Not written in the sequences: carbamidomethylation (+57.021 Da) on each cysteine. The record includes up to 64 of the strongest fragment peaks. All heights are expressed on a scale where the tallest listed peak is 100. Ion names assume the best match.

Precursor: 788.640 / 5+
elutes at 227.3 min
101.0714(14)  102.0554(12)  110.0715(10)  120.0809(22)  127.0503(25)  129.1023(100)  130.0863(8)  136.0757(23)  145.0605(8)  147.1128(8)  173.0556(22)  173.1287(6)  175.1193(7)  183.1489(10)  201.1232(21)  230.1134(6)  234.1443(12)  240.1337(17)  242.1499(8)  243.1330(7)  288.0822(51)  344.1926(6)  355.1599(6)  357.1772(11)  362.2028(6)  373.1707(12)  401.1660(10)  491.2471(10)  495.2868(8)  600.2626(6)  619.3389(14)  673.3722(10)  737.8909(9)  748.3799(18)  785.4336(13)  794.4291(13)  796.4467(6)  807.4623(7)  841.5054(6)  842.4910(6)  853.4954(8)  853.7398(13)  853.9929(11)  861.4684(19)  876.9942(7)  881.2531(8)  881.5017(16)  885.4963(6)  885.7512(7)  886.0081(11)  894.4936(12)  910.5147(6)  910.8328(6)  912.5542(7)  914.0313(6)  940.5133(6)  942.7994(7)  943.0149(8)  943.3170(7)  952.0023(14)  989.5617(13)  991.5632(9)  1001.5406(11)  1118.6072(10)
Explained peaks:
  129.1023 y(1)-H2O
  288.0822 b(3)
  173.0556 b(2)
  201.1232 internal SL
  861.4684 y(7)
  748.3799 y(6)
  101.0714 imm. Q
  952.0023 y(16)++
  619.3389 y(5)
  794.4291 y(13)++
  989.5617 y(8)
  785.4336 y(13)-H2O++
  373.1707 a(4)
  234.1443 y(2)
  894.4936 y(15)++
  102.0554 imm. E
  1001.5406 y(17)++
  357.1772 internal DLQ
  1118.6072 y(9)
  401.1660 b(4)
  491.2471 y(4)
  673.3722 y(11)++
  737.8909 y(12)++
  147.1128 y(1)
  145.0605 a(2)
  130.0863 y(1)-NH3
  495.2868 y(8)++
  242.1499 internal LQ
  243.1330 internal EL
  173.1287 internal SL-CO
  600.2626 b(6)
  885.4963 y(15)-H2O++
  362.2028 y(3)
  344.1926 y(3)-H2O
  230.1134 internal TQ
Candidate: GDDLQAIKKELTQIKQKVDSLLENLEKIEKEQSK 99%
PTMs: none
Molecular formula: C171H296N46O59
Matched intensity: 64%

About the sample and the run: The sample was sourced from Homo sapiens. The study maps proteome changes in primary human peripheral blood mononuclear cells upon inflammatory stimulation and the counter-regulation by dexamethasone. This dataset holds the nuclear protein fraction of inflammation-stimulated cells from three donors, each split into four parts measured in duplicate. Experimental condition: material: peripheral blood mononuclear cells; treatment: inflammatory stimulation; extract: nuclear proteins; method: Q Exactive LC-MS/MS. Digestion: trypsin. Note that fragmentation was by HCD.